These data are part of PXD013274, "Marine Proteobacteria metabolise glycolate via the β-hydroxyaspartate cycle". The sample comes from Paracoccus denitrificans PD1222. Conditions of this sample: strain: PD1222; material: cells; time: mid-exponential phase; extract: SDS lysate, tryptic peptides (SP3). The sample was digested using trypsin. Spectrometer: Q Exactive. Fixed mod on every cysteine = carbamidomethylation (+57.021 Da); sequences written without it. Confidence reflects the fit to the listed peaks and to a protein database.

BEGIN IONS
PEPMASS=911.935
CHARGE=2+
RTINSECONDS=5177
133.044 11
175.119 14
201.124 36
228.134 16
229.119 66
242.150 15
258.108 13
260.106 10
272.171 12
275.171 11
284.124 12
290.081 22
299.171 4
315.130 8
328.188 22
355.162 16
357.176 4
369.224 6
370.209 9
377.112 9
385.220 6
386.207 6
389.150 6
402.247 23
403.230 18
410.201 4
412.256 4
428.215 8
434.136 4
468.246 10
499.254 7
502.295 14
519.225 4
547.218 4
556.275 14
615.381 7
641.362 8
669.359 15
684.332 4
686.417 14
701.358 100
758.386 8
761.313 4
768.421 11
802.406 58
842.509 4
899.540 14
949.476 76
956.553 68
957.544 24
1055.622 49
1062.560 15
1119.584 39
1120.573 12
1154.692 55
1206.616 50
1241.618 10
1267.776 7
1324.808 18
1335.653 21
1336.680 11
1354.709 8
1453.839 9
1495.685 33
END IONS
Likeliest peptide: DLVCESGLFTPSDLNR - very strong
Modifications: only the fixed ones; Molecular formula: C77H123N21O28S; Calculated mass: 1821.8567 Da; Intensity explained: 54%; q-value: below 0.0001; Neutral mass: 1821.855 Da
What each peak is: [(133.044, "imm(C(cam))"), (175.119, "y1"), (201.124, "a2"), (228.134, "int LN"), (229.119, "b2"), (260.106, "int VC"), (290.081, "int CE"), (328.188, "b3"), (377.112, "int CES"), (385.220, "y3-17"), (389.150, "int VCE"), (402.247, "y3"), (434.136, "int CESG"), (684.332, "y6-17"), (701.358, "y6"), (761.313, "b7"), (802.406, "y7"), (949.476, "y8"), (1062.560, "y9"), (1119.584, "y10"), (1206.616, "y11"), (1335.653, "y12"), (1495.685, "y13")]